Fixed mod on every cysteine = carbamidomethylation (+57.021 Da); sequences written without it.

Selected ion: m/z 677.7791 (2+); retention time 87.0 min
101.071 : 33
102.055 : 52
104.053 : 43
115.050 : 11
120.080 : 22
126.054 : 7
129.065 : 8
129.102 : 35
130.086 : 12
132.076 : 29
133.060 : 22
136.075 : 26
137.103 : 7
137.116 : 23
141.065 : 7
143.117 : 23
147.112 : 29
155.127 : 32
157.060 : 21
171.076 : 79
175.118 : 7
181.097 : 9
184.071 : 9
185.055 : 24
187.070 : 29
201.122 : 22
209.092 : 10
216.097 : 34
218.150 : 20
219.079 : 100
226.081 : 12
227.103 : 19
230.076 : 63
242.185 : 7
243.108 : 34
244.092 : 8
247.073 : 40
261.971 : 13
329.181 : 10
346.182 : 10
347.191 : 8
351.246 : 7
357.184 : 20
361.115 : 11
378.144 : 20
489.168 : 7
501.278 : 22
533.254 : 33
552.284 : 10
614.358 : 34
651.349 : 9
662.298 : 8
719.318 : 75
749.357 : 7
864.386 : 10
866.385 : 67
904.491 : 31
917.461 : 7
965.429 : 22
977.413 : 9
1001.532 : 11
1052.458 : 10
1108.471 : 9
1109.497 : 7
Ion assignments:
- y1, 147.112
- y2, 218.150
- y3, 347.191
- y5, 533.254
- y6, 662.298
- y7, 719.318
- y8, 866.385
- b2, 247.073
- b3, 361.115
- y1-H2O, 129.102
- y1-NH3, 130.086
- y2-NH3, 201.122
- y3-H2O, 329.181
- y9-NH3, 977.413
- a2, 219.079
- internal-GEG-H2O, 226.081
- internal-GEG, 244.092
- imm Q, 101.071
- imm E, 102.055
- imm M, 104.053
- imm F, 120.080
Matches:
- DMNQFGEGEQ(deam)AK - firm
Modified residues: deamidation on Q10
Monoisotopic mass: 1353.5507 Da
Cleavages seen: 9 of 11
Protein match: Vigilin (HDLBP, Q00341)
Residues: 91-102
Organism: Homo sapiens
Observed mass: 1353.544 Da
Order not shown by the fragments: D1-M2, G8-E9

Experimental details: The sample analysed here came from Homo sapiens. The sample: method: SILAC spike-in standard, Q Exactive LC-MS/MS. Digestion enzyme: trypsin. Fragmentation type: HCD.